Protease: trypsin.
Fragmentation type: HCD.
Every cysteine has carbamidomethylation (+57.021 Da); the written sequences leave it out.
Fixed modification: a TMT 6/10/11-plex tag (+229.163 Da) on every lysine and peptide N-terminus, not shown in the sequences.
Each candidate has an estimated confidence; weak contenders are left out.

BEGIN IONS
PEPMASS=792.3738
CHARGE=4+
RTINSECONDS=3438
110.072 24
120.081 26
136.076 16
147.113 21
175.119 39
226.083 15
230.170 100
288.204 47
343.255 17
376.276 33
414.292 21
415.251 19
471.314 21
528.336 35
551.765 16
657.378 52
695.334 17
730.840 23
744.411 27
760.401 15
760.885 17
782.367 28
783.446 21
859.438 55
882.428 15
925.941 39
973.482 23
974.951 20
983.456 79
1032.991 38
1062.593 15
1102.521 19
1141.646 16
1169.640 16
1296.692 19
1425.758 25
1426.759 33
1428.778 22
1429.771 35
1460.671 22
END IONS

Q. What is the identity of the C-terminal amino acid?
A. Arginine [R].

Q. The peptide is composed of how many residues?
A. 28 residues in total.

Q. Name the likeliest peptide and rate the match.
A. LAGGESDNEVDSFRPPNQNQSSASSTSR [almost certain, 99%]

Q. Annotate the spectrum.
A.
- F immonium, 120.081
- y1, 175.119
- whole tag, 230.170
- b1, 343.255
- b2, 414.292
- b3, 471.314
- b4, 528.336
- b5, 657.378
- y7, 695.334
- y14++, 730.840
- b6, 744.411
- y8, 782.367
- b7, 859.438
- y16++, 882.428
- y17++, 925.941
- b8, 973.482
- y18-NH3++, 974.951
- y18++, 983.456
- y19++, 1032.991
- b9, 1102.521
- y14, 1460.671

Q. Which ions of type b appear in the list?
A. b1, b2, b3, b4, b5, b6, b7, b8 and b9.

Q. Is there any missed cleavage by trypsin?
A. Count: 0.

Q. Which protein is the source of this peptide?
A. LD07294p (Tap42, Q9VJZ5), residues 222 to 249.

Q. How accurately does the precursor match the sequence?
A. We calculate m/z 792.3763, so the error is -3.2 ppm.